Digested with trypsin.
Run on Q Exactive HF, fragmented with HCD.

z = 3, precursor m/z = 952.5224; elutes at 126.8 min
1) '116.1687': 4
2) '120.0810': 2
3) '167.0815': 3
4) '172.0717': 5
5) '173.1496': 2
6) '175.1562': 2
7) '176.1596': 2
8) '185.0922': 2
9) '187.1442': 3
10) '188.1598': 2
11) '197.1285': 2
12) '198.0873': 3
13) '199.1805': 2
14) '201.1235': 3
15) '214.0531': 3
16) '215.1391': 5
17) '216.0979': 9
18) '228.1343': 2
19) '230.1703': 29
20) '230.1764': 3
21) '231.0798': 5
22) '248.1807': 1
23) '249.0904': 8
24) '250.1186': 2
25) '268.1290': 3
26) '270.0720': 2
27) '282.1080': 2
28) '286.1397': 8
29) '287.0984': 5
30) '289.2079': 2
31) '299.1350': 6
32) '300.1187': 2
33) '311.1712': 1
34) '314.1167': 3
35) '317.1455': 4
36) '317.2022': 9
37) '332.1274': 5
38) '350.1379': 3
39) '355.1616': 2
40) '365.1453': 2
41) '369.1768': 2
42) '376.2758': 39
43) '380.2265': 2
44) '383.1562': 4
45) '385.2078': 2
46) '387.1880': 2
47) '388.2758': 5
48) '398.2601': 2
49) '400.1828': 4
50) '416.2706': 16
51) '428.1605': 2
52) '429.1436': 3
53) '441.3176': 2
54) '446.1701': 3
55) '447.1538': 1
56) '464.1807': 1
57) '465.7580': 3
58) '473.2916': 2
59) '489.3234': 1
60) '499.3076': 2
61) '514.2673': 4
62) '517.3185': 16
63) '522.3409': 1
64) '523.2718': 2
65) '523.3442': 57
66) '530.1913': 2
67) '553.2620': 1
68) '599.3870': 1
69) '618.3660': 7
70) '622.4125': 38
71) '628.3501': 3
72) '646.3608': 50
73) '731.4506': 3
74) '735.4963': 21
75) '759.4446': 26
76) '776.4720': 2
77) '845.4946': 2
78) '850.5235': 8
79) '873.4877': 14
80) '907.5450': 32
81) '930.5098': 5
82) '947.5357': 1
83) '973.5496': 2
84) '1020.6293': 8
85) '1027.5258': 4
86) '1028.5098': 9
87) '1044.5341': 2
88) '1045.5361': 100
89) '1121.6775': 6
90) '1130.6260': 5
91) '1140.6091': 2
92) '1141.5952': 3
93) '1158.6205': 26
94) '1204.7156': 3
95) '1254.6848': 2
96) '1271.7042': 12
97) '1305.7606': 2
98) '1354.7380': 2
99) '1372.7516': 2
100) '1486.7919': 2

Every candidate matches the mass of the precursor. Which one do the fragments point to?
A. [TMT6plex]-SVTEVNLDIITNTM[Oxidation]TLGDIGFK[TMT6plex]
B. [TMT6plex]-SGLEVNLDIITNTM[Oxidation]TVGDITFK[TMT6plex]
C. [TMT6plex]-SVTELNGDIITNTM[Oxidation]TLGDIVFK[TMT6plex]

[TMT6plex]-SVTELNGDIITNTM[Oxidation]TLGDIVFK[TMT6plex], candidate C. How many b and y ions does each candidate match? 6 for A, 3 for B and 20 for C.

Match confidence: 0.99
Identified fragments:
| m/z | ion |
|---|---|
| 376.2758 | y1 |
| 523.3442 | y2 |
| 622.4125 | y3 |
| 735.4963 | y4 |
| 850.5235 | y5 |
| 907.5450 | y6 |
| 1020.6293 | y7 |
| 1121.6775 | y8 |
| 317.2022 | b1 |
| 416.2706 | b2 |
| 517.3185 | b3 |
| 646.3608 | b4 |
| 759.4446 | b5 |
| 873.4877 | b6 |
| 930.5098 | b7 |
| 1045.5361 | b8 |
| 1158.6205 | b9 |
| 1271.7042 | b10 |
| 1372.7516 | b11 |
| 1486.7919 | b12 |
| 1204.7156 | y9-64 |
| 1305.7606 | y10-64 |
| 398.2601 | b2-18 |
| 499.3076 | b3-18 |
| 628.3501 | b4-18 |
| 1027.5258 | b8-18 |
| 1028.5098 | b8-17 |
| 1140.6091 | b9-18 |
| 1141.5952 | b9-17 |
| 1254.6848 | b10-17 |
| 1354.7380 | b11-18 |
| 289.2079 | a1 |
| 388.2758 | a2 |
| 489.3234 | a3 |
| 618.3660 | a4 |
| 731.4506 | a5 |
| 845.4946 | a6 |
| 1130.6260 | a9 |
| 172.0717 | int(NG) |
| 187.1442 | int(IT-28) |
| 197.1285 | int(IT-18) |
| 198.0873 | int(TN-18) |
| 201.1235 | int(VT) |
| 215.1391 | int(IT) |
| 216.0979 | int(TN) |
| 228.1343 | int(LN) |
| 231.0798 | int(TM[Oxidation]-18) |
| 249.0904 | int(TM[Oxidation]) |
| 286.1397 | int(GDI) |
| 287.0984 | int(NGD) |
| 299.1350 | int(TNT-18) |
| 317.1455 | int(TNT) |
| 332.1274 | int(TM[Oxidation]T-18) |
| 350.1379 | int(TM[Oxidation]T) |
| 385.2078 | int(GDIV) |
| 387.1880 | int(TLGD) |
| 400.1828 | int(LNGD) |
| 464.1807 | int(TNTM[Oxidation]) |
| 120.0810 | F immonium |
| 230.1703 | tag ion |